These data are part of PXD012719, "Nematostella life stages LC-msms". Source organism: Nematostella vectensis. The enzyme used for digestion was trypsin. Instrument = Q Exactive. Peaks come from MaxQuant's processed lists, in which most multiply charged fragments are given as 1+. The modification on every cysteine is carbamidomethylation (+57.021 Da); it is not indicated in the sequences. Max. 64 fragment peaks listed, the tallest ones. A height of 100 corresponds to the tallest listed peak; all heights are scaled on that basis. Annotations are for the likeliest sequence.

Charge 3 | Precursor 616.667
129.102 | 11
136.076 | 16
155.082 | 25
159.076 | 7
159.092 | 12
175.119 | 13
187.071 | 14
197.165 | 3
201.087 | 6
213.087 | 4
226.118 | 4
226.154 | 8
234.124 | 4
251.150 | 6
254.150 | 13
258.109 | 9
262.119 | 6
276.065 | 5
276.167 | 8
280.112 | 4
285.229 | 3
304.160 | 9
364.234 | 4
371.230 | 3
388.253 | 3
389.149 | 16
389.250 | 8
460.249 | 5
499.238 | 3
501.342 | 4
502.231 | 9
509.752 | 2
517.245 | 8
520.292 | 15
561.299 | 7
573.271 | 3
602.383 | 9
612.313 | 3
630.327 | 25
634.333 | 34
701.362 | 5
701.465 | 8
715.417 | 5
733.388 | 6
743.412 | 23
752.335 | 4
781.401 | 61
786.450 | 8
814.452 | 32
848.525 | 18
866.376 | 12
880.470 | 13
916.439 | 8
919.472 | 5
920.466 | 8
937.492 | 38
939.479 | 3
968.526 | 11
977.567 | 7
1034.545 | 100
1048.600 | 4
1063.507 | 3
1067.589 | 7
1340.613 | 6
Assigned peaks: 175.119 (y1 +R), 276.167 (y2 +T), 389.250 (y3 +L), 520.292 (y4 +M), 634.333 (y5 +N), 781.401 (y6 +F), 880.470 (y7 +V), 937.492 (y8 +G), 1034.545 (y9 +P), 517.245 (b4), 630.327 (b5 +L), 743.412 (b6 +I), 814.452 (b7 +A), 968.526 (b9 +PG), 1067.589 (b10 +V), 920.466 (y8-NH3), 460.249 (y8-H2O^2+), 499.238 (b4-H2O), 612.313 (b5-H2O), 715.417 (a6), 786.450 (a7), 155.082 (PG internal), 226.118 (APG internal), 234.124 (FN-CO internal), 254.150 (PGV internal), 262.119 (FN internal), 276.065 (CD internal), 389.149 (ICD internal), 502.231 (ICDL internal)
Peptide candidates:
#1 KICDLIAPGVFNMLTR, probability 99%
Modifications: only the fixed ones
Theoretical neutral mass: 1846.9797 Da
Share of listed intensity explained: 68%
Cleavages seen: 12 of 15
Source protein: Serpin domain-containing protein (NEMVEDRAFT_v1g122048, A7SKW7)
Residues: 136-151
Organism: Nematostella vectensis
Neutral mass: 1846.979 Da
Residues the ladder does not order: K1-D4